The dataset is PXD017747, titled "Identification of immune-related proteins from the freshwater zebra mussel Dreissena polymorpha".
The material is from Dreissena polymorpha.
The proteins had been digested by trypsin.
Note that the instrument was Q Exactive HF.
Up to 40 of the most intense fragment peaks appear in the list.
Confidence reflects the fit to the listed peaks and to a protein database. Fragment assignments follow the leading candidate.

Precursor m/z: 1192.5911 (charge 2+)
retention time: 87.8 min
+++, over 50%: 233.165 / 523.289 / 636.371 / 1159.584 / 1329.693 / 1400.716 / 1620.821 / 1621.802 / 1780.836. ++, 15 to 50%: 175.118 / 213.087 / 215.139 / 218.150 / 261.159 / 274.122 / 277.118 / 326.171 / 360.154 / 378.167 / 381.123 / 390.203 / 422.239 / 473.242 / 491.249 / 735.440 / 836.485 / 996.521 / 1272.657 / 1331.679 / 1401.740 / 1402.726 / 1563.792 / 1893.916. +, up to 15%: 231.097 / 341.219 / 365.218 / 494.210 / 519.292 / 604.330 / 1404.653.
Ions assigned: 218.150 -> y2 +AK, 365.218 -> y3 +F, 422.239 -> y4 +G, 523.289 -> y5 +T, 636.371 -> y6 +L, 735.440 -> y7 +V, 836.485 -> y8 +T, 996.521 -> y9 +C[+57.0215], 1159.584 -> y10 +Y, 1272.657 -> y11 +L, 1329.693 -> y12 +G, 1400.716 -> y13 +A, 1563.792 -> y14 +Y, 1620.821 -> y15 +G, 1780.836 -> y16 +C[+57.0215], 1893.916 -> y17 +L, 261.159 -> b2 +IF, 390.203 -> b3 +E, 491.249 -> b4 +T, 604.330 -> b5 +L, 473.242 -> b4-H2O, 233.165 -> a2, 213.087 -> ET-H2O internal, 215.139 -> TL internal, 231.097 -> ET internal, 274.122 -> LC[+57.0215] internal, 277.118 -> FE internal, 360.154 -> FET-H2O internal, 378.167 -> FET internal, 381.123 -> C[+57.0215]GY internal, 494.210 -> LC[+57.0215]GY internal
First choice: IFETLC[+57.0215]GYAGLYC[+57.0215]TVLTGFAK (very high)
Modifications: carbamidomethylation on C6 and carbamidomethylation on C13; Molecular formula: C110H166N24O31S2; Neutral mass: 2383.168 Da